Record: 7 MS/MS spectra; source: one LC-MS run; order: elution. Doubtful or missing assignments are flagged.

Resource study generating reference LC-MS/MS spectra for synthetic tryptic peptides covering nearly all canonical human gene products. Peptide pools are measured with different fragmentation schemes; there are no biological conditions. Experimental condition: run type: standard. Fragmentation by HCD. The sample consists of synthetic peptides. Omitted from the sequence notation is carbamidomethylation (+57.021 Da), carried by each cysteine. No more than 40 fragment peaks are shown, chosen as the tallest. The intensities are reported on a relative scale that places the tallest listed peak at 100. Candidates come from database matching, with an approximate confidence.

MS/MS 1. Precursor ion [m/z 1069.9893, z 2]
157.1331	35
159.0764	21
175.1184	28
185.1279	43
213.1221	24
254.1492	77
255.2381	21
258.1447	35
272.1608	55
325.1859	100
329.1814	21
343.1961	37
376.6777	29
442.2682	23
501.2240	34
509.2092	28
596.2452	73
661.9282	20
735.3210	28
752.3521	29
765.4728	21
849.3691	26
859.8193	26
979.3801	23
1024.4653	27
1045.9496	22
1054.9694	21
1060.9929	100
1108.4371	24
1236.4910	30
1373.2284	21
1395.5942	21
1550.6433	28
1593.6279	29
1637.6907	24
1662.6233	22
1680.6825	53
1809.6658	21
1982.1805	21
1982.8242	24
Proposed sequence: ALSAVSTQQQEEDRSSSCR
How sure: fairly high, 90%
Elemental formula: C82H139N29O36S
Peak annotations: 175.1184 [y1 +R]; 509.2092 [y4 +SSC]; 596.2452 [y5 +S]; 752.3521 [y6 +R]; 849.3691 [y14^2]; 185.1279 [b2 +AL]; 272.1608 [b3 +S]; 343.1961 [b4 +A]; 442.2682 [b5 +V]; 735.3210 [y6-17]; 979.3801 [y8-17]; 1108.4371 [y9-17]; 1236.4910 [y10-17]; 1593.6279 [y13-17]; 1680.6825 [y14-17]; 254.1492 [b3-18]; 325.1859 [b4-18]; 157.1331 [a2]; 1060.9929 [parent-18^2]; 159.0764 [int(SA)]; 258.1447 [int(SAV)]

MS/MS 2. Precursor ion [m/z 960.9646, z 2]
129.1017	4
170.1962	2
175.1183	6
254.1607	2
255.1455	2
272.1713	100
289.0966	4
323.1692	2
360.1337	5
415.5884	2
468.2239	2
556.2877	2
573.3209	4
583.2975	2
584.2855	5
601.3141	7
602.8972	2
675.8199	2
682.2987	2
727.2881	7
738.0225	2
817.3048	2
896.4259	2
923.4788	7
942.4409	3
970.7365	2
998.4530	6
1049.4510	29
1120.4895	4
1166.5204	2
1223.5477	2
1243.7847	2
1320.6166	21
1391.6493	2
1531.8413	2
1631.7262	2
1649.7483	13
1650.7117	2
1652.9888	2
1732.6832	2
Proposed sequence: KLCQAPGPAPGGEEAADPR
How sure: fairly high, 90%
Elemental formula: C80H129N25O28S
Peak annotations: 175.1183 [y1 +R]; 272.1713 [y2 +P]; 998.4530 [y10]; 1166.5204 [y12 +PA]; 1223.5477 [y13 +G]; 1320.6166 [y14 +P]; 1391.6493 [y15 +A]; 601.3141 [b5]; 923.4788 [b9]; 1649.7483 [b17]; 254.1607 [y2-18]; 255.1455 [y2-17]; 583.2975 [b5-18]; 584.2855 [b5-17]; 1631.7262 [b17-18]; 289.0966 [int(CQ)]; 323.1692 [int(APGP)]; 360.1337 [int(CQA)]

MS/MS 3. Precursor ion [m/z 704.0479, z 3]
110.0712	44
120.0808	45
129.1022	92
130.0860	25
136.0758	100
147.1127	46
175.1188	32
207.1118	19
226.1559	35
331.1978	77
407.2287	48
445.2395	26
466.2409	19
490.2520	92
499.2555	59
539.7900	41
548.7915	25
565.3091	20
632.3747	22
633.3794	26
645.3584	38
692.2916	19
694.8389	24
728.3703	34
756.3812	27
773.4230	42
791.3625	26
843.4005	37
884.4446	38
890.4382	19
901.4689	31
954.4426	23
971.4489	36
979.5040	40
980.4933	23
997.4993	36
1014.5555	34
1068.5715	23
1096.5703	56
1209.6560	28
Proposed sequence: SAHLRETTTVLQQSLNPSK
How sure: fairly high, 90%
Elemental formula: C89H152N28O31
Peak annotations: 147.1127 [y1 +K]; 331.1978 [y3 +PS]; 445.2395 [y4 +N]; 645.3584 [y6 +SL]; 773.4230 [y7 +Q]; 901.4689 [y8 +Q]; 1014.5555 [y9 +L]; 997.4993 [b9]; 499.2555 [b9^2]; 1096.5703 [b10 +V]; 548.7915 [b10^2]; 1209.6560 [b11 +L]; 129.1022 [y1-18]; 130.0860 [y1-17]; 756.3812 [y7-17]; 884.4446 [y8-17]; 979.5040 [b9-18]; 490.2520 [b9-18^2]; 539.7900 [b10-18^2]; 1068.5715 [a10]; 110.0712 [imm H]

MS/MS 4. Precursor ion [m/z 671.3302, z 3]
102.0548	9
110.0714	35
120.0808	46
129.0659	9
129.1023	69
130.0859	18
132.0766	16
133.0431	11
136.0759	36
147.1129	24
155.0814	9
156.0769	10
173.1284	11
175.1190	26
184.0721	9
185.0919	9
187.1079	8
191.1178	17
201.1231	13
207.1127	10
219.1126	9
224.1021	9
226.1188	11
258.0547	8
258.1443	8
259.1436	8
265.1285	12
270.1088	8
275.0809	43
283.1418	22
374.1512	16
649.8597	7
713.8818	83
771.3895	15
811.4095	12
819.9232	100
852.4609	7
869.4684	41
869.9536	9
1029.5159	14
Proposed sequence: NCVPDGALRCPGPTAGLTR
How sure: fairly high, 90%
Elemental formula: C82H138N28O27S2
Peak annotations: 175.1190 [y1 +R]; 1029.5159 [y10]; 649.8597 [y12^2 +LR]; 713.8818 [y14^2 +GA]; 771.3895 [y15^2 +D]; 819.9232 [y16^2 +P]; 275.0809 [b2 +NC]; 374.1512 [b3 +V]; 259.1436 [y2-17]; 852.4609 [y9-17]; 811.4095 [y16-17^2]; 258.0547 [b2-17]; 129.0659 [int(GA)]; 155.0814 [int(PG)]; 270.1088 [int(PDG)]; 133.0431 [imm C(cam)]

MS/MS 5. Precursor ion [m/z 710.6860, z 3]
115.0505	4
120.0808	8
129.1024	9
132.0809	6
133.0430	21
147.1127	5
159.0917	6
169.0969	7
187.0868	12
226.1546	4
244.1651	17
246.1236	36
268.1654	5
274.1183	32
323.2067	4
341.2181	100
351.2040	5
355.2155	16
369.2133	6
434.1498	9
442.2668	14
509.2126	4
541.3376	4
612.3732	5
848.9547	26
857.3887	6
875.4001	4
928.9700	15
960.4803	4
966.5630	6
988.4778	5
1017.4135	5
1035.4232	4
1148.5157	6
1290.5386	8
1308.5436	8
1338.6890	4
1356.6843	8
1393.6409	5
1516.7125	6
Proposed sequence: SWCPERNFSGSIPAVTPPK
How sure: high, 98%
Elemental formula: C95H144N26O28S
Peak annotations: 147.1127 [y1 +K]; 244.1651 [y2 +P]; 341.2181 [y3 +P]; 442.2668 [y4 +T]; 541.3376 [y5 +V]; 612.3732 [y6 +A]; 355.2155 [y7^2 +P]; 966.5630 [y10 +GSI]; 848.9547 [y16^2]; 928.9700 [y17^2 +C]; 274.1183 [b2 +SW]; 434.1498 [b3 +C]; 1308.5436 [b11]; 129.1024 [y1-18]; 226.1546 [y2-18]; 323.2067 [y3-18]; 1290.5386 [b11-18]; 246.1236 [a2]; 169.0969 [int(PA)]; 268.1654 [int(PAV)]; 369.2133 [int(SIPA)]; 120.0808 [imm F]; 133.0430 [imm C(cam)]; 159.0917 [imm W]

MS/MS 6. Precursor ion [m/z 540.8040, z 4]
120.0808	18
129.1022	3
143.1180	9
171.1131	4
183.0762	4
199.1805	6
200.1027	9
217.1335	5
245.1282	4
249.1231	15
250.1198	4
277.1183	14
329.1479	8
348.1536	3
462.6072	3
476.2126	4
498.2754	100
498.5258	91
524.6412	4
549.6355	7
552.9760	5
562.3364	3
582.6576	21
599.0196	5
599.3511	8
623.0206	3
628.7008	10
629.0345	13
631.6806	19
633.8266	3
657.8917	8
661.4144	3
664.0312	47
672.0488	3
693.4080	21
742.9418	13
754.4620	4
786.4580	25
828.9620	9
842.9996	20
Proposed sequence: AVPFVQVFSRPGCSAIRLR
How sure: low, 60%
Peak annotations: 549.6355 [y14^3]; 582.6576 [y15^3 +V]; 631.6806 [y16^3 +F]; 664.0312 [y17^3 +P]; 498.2754 [y17^4]; 171.1131 [b2 +AV]; 143.1180 [a2]; 120.0808 [imm F]; 498.5258 [y17^4 13C]

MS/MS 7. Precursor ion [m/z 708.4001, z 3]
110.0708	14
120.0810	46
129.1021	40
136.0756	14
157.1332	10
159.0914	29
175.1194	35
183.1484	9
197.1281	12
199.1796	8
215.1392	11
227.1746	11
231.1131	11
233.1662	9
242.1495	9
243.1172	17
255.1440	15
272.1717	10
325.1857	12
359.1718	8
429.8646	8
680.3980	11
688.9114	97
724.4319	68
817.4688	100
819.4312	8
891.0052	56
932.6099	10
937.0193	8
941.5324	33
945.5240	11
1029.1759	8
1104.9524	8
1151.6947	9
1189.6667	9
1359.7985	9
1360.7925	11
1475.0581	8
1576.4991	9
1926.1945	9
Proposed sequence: GALTFWAPGSWPRVLLVPR
How sure: fairly high, 90%
Elemental formula: C103H155N27O22
Peak annotations: 175.1194 [y1 +R]; 272.1717 [y2 +P]; 688.9114 [y12^2]; 724.4319 [y13^2 +A]; 817.4688 [y14^2 +W]; 891.0052 [y15^2 +F]; 941.5324 [y16^2 +T]; 242.1495 [b3 +GAL]; 255.1440 [y2-17]; 932.6099 [y8-17]; 1359.7985 [y12-17]; 680.3980 [y12-17^2]; 325.1857 [b4-18]; 197.1281 [int(VP)]; 199.1796 [int(LL-28)]; 215.1392 [int(LT)]; 227.1746 [int(LL)]; 120.0810 [imm F]; 159.0914 [imm W]; 1360.7925 [y12-17 13C]